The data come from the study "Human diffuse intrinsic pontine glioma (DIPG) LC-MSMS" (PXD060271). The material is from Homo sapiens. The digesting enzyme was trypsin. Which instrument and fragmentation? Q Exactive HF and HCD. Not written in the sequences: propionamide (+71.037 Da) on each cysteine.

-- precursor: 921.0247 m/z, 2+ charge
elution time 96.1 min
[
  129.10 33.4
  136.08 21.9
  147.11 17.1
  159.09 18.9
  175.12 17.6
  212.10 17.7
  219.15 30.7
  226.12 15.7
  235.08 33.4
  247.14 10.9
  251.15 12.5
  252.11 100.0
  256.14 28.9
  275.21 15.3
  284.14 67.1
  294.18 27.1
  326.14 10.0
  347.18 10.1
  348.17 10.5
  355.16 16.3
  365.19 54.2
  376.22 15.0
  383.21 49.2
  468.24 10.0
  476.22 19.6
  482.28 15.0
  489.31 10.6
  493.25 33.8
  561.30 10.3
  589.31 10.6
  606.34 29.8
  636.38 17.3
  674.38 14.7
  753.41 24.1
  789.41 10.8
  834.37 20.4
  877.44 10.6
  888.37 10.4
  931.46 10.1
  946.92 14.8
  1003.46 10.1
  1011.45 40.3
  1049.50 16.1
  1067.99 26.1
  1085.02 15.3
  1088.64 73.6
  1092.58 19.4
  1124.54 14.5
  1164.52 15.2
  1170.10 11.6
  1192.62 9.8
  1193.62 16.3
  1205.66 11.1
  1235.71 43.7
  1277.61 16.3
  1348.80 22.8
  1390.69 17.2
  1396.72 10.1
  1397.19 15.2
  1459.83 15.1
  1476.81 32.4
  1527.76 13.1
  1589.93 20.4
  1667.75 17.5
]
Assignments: 147.11 [y1] | 376.22 [y4] | 489.31 [y5] | 636.38 [y6] | 1088.64 [y10] | 1235.71 [y11] | 1348.80 [y12] | 1589.93 [y14] | 252.11 [b2] | 365.19 [b3] | 493.25 [b4] | 606.34 [b5] | 753.41 [b6] | 1092.58 [b9] | 1205.66 [b10] | 129.10 [y1-18] | 1459.83 [y13-17] | 235.08 [b2-17] | 347.18 [b3-18] | 348.17 [b3-17] | 476.22 [b4-17] | 589.31 [b5-17] | 251.15 [int. HL]
Peptide call: NHLQLFPELLFLGTAK
Probability: 99%
Formula: C88H137N21O22 | Calculated mass: 1840.0247 Da | Mass error: +5.5 ppm | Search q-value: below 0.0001 | Protein match: Slit homolog 2 protein (SLIT2, O94813) | Taxon: Homo sapiens